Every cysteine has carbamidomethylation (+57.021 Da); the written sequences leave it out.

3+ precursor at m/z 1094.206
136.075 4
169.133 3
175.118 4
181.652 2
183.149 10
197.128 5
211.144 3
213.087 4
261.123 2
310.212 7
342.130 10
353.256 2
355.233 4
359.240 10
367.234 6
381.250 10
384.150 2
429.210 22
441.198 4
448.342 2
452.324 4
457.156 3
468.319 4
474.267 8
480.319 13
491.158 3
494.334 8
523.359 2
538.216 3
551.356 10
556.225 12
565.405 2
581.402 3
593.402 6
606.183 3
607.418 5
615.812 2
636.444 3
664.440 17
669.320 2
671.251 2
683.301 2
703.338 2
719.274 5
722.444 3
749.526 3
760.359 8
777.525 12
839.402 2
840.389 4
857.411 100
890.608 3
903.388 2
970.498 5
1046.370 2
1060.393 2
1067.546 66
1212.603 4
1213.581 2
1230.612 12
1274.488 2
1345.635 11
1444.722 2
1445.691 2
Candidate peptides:
- LGIPVIAILDTNCDPDEVDYPIPGNDDAIR, probability 0.99
Molecular formula: C143H226N36O50S; Calculated monoisotopic mass: 3279.5969 Da; Explained intensity: 88%; Source protein: Small ribosomal subunit protein uS2 (rpsB, P9WH39); Species: Mycobacterium tuberculosis
Assignments: 136.075 is imm(Y), 169.133 is internal-PV-CO, 175.118 is y1, 183.149 is internal-IP-CO, 197.128 is internal-PV, 211.144 is internal-IP, 213.087 is internal-DP, 261.123 is internal-YP, 310.212 is internal-IPV, 342.130 is internal-PDE, 353.256 is a4, 359.240 is y3, 367.234 is internal-GIPV, 381.250 is b4, 384.150 is internal-PGND, 429.210 is y8++, 441.198 is internal-PDEV, 452.324 is a5, 457.156 is internal-DPDE, 474.267 is y4, 480.319 is b5, 491.158 is internal-DTNC, 494.334 is internal-PVIAI, 556.225 is internal-PDEVD, 565.405 is a6, 593.402 is b6, 607.418 is internal-PVIAIL, 615.812 is y11++, 636.444 is a7, 664.440 is b7, 703.338 is y6, 749.526 is a8, 760.359 is y7, 777.525 is b8, 839.402 is y8-H2O, 840.389 is y8-NH3, 857.411 is y8, 890.608 is b9, 970.498 is y9, 1067.546 is y10, 1212.603 is y11-H2O, 1213.581 is y11-NH3, 1230.612 is y11, 1345.635 is y12

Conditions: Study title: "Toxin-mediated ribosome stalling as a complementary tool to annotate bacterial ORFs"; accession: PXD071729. Sample: Mycobacterium tuberculosis H37Rv. Proteins were proteolysed with trypsin. Instrument: Orbitrap Eclipse.